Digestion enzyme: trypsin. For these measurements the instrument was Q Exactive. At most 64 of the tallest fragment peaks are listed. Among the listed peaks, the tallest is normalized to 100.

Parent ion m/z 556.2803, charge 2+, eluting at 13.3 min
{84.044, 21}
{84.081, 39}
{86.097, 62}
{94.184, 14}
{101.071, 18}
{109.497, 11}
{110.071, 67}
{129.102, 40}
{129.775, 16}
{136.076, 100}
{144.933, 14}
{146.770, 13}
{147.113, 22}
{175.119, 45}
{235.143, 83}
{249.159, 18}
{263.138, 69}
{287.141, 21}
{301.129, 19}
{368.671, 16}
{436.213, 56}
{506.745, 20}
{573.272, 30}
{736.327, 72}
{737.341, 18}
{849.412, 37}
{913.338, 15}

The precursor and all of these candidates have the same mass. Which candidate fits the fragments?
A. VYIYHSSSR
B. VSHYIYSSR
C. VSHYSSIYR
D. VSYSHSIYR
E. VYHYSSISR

Option: A; peptide: VYIYHSSSR.

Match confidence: 99%
Ion assignments: immonium L/I at 86.097 | immonium H at 110.071 | immonium Y at 136.076 | y1 at 175.119 | a2 at 235.143 | b2 at 263.138 | y5++ at 287.141 | internal YH at 301.129 | y6++ at 368.671 | y4 at 436.213 | y8++ at 506.745 | y5 at 573.272 | y7 at 849.412